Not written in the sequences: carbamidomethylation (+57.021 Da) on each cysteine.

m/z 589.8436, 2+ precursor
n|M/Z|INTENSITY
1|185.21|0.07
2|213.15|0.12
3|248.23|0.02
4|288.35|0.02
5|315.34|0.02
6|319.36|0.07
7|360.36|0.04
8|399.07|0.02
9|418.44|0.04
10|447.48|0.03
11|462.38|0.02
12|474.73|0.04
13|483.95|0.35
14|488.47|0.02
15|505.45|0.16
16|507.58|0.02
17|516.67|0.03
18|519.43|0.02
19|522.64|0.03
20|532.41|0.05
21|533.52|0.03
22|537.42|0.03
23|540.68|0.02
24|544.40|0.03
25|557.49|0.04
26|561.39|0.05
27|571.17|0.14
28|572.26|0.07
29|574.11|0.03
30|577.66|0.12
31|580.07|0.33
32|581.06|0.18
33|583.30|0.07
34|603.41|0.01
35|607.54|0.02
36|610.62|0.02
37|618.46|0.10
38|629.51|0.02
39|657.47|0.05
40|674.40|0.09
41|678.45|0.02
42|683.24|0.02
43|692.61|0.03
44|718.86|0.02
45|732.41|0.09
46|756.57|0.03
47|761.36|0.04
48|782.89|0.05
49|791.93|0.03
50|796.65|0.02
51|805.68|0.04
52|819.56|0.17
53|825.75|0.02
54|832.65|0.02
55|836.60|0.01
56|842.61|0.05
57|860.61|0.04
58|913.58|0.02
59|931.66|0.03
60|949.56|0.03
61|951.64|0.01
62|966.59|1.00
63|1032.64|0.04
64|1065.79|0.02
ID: LVFSNISVATK
P(correct): 99%
PTMs: none; Elemental formula: C54H91N13O16; Precursor mass error: +1.7 ppm; Cleavages seen: 9 of 10; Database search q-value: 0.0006; Order not shown by the fragments: L1-V2
Labelled peaks:
185.21 → a_2
213.15 → b_2
248.23 → y_2
319.36 → y_3
360.36 → b_3
418.44 → y_4
447.48 → b_4
483.95 → y_9^2
505.45 → y_5
544.40 → b_5-NH3
561.39 → b_5
618.46 → y_6
657.47 → b_6-NH3
674.40 → b_6
732.41 → y_7
761.36 → b_7
819.56 → y_8
842.61 → b_8-H2O
860.61 → b_8
913.58 → b_9-H2O
931.66 → b_9
949.56 → y_9-NH3
966.59 → y_9
1032.64 → b_10

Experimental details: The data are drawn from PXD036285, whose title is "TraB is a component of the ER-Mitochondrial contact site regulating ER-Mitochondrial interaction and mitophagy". Derived from Arabidopsis thaliana. Tandem affinity purification of a tagged ER protein (VAP27-1) from Arabidopsis cell suspension cultures to find interacting proteins, including the mitochondrial TraB family protein. Recorded for this sample: material: cell suspension culture; strain: PSB-D. enzyme=trypsin. The instrument was LTQ Orbitrap Velos. Fragment masses are of low resolution, good to about 0.5 m/z.